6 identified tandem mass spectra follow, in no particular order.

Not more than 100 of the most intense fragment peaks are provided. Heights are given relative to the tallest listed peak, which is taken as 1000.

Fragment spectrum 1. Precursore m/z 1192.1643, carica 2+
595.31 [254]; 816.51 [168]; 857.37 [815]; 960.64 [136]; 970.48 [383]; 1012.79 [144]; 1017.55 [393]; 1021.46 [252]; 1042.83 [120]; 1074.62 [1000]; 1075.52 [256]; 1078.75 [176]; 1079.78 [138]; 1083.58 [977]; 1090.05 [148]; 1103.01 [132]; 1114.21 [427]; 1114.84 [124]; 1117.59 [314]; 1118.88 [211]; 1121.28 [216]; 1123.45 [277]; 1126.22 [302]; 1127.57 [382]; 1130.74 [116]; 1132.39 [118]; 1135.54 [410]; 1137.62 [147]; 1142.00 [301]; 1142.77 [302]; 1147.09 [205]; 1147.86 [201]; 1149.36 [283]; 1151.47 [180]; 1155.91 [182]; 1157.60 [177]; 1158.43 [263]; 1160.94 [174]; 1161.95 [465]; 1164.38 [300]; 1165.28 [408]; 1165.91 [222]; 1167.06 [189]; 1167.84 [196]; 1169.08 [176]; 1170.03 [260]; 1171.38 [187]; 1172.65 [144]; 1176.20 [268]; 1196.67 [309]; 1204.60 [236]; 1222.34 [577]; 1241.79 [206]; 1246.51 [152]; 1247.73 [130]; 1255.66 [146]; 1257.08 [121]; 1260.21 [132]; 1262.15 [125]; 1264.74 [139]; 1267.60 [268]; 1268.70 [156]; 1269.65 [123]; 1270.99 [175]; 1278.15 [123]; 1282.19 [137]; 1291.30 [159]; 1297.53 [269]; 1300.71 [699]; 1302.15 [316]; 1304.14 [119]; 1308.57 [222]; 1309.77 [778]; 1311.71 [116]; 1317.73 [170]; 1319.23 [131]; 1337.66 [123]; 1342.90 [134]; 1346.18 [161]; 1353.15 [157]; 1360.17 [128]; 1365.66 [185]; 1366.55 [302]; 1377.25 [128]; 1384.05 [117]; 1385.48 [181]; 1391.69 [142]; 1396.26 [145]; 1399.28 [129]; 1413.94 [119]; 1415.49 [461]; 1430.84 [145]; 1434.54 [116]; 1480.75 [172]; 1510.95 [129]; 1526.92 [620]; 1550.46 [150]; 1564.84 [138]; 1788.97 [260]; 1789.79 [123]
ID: [TMT6plex]-SYDFDLIIIGGGSGGLAAAK[TMT6plex] (near certain, 99%)
Mods: a TMT 6/10/11-plex tag on the N-terminus and a TMT 6/10/11-plex tag on K20
Elemental formula: C103[13C]8H177N23[15N]2O32
Cleavages seen: 10 of 19
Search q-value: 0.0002
Stretches of unproven order: S1-D3, F4-D5, G14-K20
Assignments: 595.31 [b3], 816.51 [y7], 857.37 [b5], 960.64 [y9], 970.48 [b6], 1017.55 [y10], 1074.62 [y11], 1075.52 [y11 M+1], 1083.58 [b7], 1196.67 [b8], 1300.71 [y13], 1309.77 [b9], 1413.94 [y14], 1480.75 [b12], 1526.92 [y15], 1788.97 [y17], 1789.79 [y17 M+1]

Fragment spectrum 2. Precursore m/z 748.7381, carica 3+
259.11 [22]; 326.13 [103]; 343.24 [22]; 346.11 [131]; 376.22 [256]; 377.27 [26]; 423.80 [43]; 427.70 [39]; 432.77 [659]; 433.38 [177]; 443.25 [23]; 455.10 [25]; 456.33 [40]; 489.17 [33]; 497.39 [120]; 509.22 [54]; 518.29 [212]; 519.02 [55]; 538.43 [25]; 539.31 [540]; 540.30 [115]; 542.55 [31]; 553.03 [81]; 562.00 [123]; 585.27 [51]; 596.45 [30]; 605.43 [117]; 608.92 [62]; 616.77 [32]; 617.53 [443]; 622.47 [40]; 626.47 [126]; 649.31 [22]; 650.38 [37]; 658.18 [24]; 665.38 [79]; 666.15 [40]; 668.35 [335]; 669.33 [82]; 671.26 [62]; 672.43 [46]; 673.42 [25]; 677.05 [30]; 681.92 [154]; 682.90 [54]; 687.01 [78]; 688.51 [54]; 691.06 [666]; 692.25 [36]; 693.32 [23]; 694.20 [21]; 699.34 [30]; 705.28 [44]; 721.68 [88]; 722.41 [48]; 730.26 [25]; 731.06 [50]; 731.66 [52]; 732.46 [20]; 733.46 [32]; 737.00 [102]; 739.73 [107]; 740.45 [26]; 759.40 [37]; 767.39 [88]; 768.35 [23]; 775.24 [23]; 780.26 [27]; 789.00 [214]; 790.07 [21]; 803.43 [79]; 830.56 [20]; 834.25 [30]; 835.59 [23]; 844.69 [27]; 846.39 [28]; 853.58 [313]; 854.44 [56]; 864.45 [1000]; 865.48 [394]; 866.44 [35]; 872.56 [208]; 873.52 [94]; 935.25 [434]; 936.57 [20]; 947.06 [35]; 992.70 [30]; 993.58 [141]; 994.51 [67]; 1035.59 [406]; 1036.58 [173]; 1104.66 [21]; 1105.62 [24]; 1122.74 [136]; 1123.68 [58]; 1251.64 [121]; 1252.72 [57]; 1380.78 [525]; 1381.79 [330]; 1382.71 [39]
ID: [TMT6plex]-ILESSLYSEEPVEYK[TMT6plex] (near certain, 99%)
Mods: a TMT 6/10/11-plex tag on the N-terminus and a TMT 6/10/11-plex tag on K15
Elemental formula: C97[13C]8H164N18[15N]2O33
Cleavages seen: 12 of 14
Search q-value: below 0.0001
Stretches of unproven order: S8-E9
Assignments: 343.24 [b1], 376.22 [y1], 377.27 [y1 M+1], 432.77 [y5++], 456.33 [b2], 497.39 [y6++], 518.29 [b7++], 539.31 [y2], 540.30 [y2 M+1], 553.03 [b8-H2O++ or y7-H2O++], 562.00 [b8++ or y7++], 605.43 [y8++], 617.53 [b9-H2O++], 626.47 [b9++], 650.38 [y3-H2O], 668.35 [y3], 669.33 [y3 M+1], 681.92 [b10-H2O++], 687.01 [y9++], 691.06 [b10++], 739.73 [b11++], 759.40 [b5], 767.39 [y4], 768.35 [y4 M+1], 789.00 [b12++], 830.56 [y12++], 853.58 [b13++], 864.45 [y5], 865.48 [y5 M+1], 872.56 [b6], 873.52 [b6 M+1], 935.25 [b14++], 993.58 [y6], 994.51 [y6 M+1], 1035.59 [b7], 1036.58 [b7 M+1], 1122.74 [b8 or y7], 1251.64 [b9], 1252.72 [b9 M+1], 1380.78 [b10], 1381.79 [b10 M+1]

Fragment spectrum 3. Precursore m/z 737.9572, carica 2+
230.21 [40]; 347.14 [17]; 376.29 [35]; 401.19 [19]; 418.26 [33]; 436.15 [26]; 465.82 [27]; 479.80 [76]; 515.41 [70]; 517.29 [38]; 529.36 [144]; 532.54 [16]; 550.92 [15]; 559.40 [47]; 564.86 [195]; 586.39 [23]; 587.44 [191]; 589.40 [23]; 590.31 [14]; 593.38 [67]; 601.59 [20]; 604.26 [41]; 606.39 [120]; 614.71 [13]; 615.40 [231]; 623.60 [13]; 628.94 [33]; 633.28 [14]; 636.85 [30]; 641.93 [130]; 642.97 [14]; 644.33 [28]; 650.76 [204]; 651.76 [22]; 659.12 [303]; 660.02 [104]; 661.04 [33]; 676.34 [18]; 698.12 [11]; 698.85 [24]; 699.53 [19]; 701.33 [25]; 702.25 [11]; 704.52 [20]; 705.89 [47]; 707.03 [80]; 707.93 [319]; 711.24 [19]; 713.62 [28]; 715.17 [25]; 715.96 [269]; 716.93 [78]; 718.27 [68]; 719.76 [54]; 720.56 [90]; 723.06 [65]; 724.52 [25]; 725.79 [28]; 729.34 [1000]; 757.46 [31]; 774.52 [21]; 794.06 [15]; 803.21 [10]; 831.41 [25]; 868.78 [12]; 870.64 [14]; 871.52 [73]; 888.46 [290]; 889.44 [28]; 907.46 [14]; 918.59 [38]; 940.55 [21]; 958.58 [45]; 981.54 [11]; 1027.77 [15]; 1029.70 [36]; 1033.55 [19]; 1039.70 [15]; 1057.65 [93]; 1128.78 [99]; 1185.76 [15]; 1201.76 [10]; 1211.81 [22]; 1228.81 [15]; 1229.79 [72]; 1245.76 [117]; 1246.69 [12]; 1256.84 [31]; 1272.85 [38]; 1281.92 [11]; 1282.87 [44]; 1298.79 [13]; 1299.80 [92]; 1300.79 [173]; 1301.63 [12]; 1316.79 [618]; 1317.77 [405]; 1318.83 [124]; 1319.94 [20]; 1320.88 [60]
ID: [TMT6plex]-K[TMT6plex]GLNSVATAR (near certain, 99%)
Mods: a TMT 6/10/11-plex tag on the N-terminus and a TMT 6/10/11-plex tag on K1
Elemental formula: C58[13C]8H117N17[15N]2O18
Cleavages seen: 9 of 9
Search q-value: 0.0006
Stretches of unproven order: none
Assignments: 418.26 [y4], 517.29 [y5], 529.36 [b6++], 559.40 [a1], 564.86 [b7++], 586.39 [y6-H2O], 587.44 [b1], 604.26 [y6], 606.39 [b8-H2O++], 615.40 [b8++], 641.93 [b9-H2O++], 644.33 [b2], 701.33 [y7-NH3], 702.25 [y7-NH3 M+1], 729.34 [parent-H2O++], 757.46 [b3], 831.41 [y8], 871.52 [b4], 888.46 [y9], 889.44 [y9 M+1], 940.55 [b5-H2O], 958.58 [b5], 1029.70 [a6], 1057.65 [b6], 1128.78 [b7], 1211.81 [b8-H2O], 1229.79 [b8], 1272.85 [a9], 1282.87 [b9-H2O], 1300.79 [b9], 1301.63 [b9 M+1]

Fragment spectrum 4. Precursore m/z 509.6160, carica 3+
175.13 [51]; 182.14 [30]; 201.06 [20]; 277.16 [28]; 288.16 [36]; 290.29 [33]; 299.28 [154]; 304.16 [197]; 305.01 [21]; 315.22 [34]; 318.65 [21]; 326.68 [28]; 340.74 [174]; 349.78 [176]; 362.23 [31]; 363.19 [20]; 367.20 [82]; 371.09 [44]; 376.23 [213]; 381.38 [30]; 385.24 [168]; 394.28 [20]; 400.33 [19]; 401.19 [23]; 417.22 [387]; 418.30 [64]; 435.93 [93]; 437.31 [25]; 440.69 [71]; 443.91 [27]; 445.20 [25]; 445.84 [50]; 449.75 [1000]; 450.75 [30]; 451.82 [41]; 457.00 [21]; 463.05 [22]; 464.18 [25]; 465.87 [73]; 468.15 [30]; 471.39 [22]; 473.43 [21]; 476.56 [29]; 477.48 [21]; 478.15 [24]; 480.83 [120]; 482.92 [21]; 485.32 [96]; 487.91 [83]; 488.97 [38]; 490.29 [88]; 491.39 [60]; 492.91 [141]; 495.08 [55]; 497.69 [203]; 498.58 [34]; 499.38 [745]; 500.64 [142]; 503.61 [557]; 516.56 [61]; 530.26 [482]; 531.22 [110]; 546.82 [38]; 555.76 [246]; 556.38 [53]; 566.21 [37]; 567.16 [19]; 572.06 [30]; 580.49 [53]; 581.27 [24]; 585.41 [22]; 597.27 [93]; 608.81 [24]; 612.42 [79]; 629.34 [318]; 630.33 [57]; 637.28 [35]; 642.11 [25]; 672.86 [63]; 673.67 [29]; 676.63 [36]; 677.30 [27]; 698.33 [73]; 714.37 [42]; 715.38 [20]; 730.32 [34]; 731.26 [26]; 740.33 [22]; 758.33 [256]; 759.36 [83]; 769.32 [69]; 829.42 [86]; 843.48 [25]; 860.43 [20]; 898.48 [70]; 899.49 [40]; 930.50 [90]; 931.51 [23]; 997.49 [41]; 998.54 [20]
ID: [TMT6plex]-HTETAEVLLER (near certain, 99%)
Mods: a TMT 6/10/11-plex tag on the N-terminus
Elemental formula: C63[13C]4H112N17[15N]O22
Cleavages seen: 10 of 10
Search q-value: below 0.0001
Stretches of unproven order: none
Assignments: 175.13 [y1], 299.28 [b3++], 304.16 [y2], 315.22 [y5++], 349.78 [b4++], 367.20 [b1], 376.23 [b5-H2O++], 385.24 [b5++], 417.22 [y3], 418.30 [y3 M+1], 449.75 [b6++], 468.15 [b2], 490.29 [b7-H2O++], 499.38 [b7++], 503.61 [parent-H2O+++], 530.26 [y4], 531.22 [y4 M+1], 555.76 [b8++], 597.27 [b3], 629.34 [y5], 630.33 [y5 M+1], 698.33 [b4], 758.33 [y6], 759.36 [y6 M+1], 769.32 [b5], 829.42 [y7], 898.48 [b6], 899.49 [b6 M+1], 930.50 [y8], 931.51 [y8 M+1], 997.49 [b7], 998.54 [b7 M+1]

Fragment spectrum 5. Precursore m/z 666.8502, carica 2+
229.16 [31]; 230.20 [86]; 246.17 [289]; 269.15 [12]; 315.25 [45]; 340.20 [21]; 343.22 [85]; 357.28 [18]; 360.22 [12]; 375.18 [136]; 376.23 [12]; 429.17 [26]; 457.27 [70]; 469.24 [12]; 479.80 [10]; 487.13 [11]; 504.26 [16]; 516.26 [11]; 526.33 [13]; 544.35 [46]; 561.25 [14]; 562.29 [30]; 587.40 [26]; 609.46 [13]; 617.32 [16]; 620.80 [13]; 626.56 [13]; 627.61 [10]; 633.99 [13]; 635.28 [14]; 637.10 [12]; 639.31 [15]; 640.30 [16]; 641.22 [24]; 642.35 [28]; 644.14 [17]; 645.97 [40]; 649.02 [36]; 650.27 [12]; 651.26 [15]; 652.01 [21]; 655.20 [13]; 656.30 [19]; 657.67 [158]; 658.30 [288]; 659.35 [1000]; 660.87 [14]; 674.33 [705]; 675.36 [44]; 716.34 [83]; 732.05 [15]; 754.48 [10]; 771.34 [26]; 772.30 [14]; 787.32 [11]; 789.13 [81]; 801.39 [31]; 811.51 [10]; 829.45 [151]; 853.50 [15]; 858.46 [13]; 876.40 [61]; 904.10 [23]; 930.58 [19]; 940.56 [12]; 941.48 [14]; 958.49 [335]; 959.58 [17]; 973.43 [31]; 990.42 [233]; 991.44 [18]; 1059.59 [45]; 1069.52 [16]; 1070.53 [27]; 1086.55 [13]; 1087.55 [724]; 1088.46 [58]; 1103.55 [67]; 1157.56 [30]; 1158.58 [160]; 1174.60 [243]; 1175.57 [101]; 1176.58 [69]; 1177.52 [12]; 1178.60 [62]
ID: [TMT6plex]-LNSDGLEEAR (near certain, 99%)
Mods: a TMT 6/10/11-plex tag on the N-terminus
Elemental formula: C52[13C]4H94N15[15N]O21
Cleavages seen: 9 of 9
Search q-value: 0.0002
Stretches of unproven order: none
Assignments: 229.16 [y2-NH3], 246.17 [y2], 315.25 [a1], 343.22 [b1], 375.18 [y3], 376.23 [y3 M+1], 457.27 [b2], 544.35 [b3], 641.22 [b4-H2O], 642.35 [b4-NH3], 657.67 [parent-H2O++], 659.35 [b4], 674.33 [y6], 675.36 [y6 M+1], 716.34 [b5], 771.34 [y7-H2O], 801.39 [a6], 829.45 [b6], 876.40 [y8], 958.49 [b7], 959.58 [b7 M+1], 973.43 [y9-NH3], 990.42 [y9], 991.44 [y9 M+1], 1059.59 [a8], 1070.53 [b8-NH3], 1087.55 [b8], 1088.46 [b8 M+1], 1158.58 [b9]

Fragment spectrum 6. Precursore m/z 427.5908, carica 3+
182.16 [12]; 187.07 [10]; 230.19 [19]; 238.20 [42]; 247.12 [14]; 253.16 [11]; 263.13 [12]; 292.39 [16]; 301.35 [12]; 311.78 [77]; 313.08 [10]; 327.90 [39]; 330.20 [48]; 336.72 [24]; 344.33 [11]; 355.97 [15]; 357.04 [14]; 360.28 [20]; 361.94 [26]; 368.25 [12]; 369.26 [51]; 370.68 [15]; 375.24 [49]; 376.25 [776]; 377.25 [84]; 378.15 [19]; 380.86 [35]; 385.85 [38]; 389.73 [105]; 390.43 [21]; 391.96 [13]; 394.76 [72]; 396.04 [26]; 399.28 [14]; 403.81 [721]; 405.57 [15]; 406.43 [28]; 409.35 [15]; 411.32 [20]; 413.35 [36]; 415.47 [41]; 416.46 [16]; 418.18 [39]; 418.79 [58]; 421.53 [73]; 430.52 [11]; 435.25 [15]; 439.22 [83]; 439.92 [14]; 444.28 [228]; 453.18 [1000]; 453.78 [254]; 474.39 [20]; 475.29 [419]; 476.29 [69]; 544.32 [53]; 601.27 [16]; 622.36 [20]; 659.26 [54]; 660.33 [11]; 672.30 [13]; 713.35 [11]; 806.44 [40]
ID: [TMT6plex]-SSAM[Oxidation]LAVK[TMT6plex] (very likely, 90%)
Mods: a TMT 6/10/11-plex tag on the N-terminus, oxidation on M4 and a TMT 6/10/11-plex tag on K8
Elemental formula: C50[13C]8H103N11[15N]2O16S
Cleavages seen: 3 of 7
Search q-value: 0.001
Stretches of unproven order: S1-S2, A3-M4, L5-V7
Assignments: 311.78 [b4++], 330.20 [y4++], 376.25 [y1], 377.25 [y1 M+1], 403.81 [y5++ or b6++], 439.22 [y6++], 444.28 [b7-H2O++], 453.18 [b7++], 475.29 [y2 or b3], 622.36 [b4]

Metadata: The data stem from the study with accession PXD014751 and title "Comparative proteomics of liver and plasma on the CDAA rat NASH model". The sample analysed here came from Rattus norvegicus. Recorded for this sample: strain: Han Wistar (RjHan:WI); time: 12 weeks on diet; diet: CDAA and CSAA animals mixed in one TMT plex. Protease used: trypsin. These are CID spectra acquired on Orbitrap Fusion Lumos. MS2 resolution: low (0.5 m/z tolerance).